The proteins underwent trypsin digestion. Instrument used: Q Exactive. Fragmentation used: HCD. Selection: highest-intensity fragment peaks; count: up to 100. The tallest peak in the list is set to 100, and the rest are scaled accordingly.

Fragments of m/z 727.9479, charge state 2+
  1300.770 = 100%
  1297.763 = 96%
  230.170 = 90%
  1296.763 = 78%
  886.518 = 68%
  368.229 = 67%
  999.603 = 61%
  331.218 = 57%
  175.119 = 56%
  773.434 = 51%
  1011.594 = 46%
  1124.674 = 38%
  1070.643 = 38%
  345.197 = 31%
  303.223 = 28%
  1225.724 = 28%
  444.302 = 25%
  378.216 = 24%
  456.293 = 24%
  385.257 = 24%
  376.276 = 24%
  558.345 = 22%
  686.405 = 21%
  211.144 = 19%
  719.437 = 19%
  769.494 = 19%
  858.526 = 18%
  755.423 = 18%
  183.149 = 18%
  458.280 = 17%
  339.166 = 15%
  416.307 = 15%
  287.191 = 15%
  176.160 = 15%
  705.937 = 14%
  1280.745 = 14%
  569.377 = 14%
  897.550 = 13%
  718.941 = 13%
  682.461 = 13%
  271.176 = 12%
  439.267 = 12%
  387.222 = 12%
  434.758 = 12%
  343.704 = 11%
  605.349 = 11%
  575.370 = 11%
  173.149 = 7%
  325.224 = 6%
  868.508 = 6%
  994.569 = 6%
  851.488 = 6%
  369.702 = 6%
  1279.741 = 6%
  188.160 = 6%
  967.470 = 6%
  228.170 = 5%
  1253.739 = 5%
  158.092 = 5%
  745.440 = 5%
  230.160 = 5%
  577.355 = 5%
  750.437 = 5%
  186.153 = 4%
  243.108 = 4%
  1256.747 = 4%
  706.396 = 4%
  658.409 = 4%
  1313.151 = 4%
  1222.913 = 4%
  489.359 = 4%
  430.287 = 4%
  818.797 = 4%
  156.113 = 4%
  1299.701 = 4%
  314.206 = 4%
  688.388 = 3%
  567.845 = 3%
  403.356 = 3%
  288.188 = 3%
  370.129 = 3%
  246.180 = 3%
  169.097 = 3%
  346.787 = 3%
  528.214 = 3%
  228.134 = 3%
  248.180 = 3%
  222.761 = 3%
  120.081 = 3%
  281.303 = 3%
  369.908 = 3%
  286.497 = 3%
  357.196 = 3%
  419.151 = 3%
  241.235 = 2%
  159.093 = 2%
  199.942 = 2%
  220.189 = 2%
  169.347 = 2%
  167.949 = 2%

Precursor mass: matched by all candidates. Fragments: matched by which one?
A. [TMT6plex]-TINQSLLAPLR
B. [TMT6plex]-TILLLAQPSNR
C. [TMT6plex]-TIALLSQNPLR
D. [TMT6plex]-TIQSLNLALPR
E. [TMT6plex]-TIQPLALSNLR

A ([TMT6plex]-TINQSLLAPLR). Matching b and y ions: 17 for A, 5 for B, 7 for C, 11 for D and 5 for E.

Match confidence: high
Labelled peaks: 158.092 (y1-NH3), 169.097 (internal-AP), 175.119 (y1), 183.149 (internal-PL-CO), 211.144 (internal-PL), 228.134 (internal-IN), 230.170 (whole tag), 243.108 (internal-NQ), 271.176 (y2-NH3), 303.223 (a1), 314.206 (internal-SLL), 331.218 (b1), 368.229 (y3-NH3), 385.257 (y3), 416.307 (a2), 439.267 (y4-NH3), 444.302 (b2), 456.293 (y4), 558.345 (b3), 569.377 (y5), 658.409 (a4), 682.461 (y6), 686.405 (b4), 718.941 (precursor-H2O++), 719.437 (precursor-NH3++), 745.440 (a5), 755.423 (b5-H2O), 769.494 (y7), 773.434 (b5), 858.526 (a6), 868.508 (b6-H2O), 886.518 (b6), 897.550 (y8), 994.569 (y9-NH3), 999.603 (b7), 1011.594 (y9), 1070.643 (b8), 1124.674 (y10)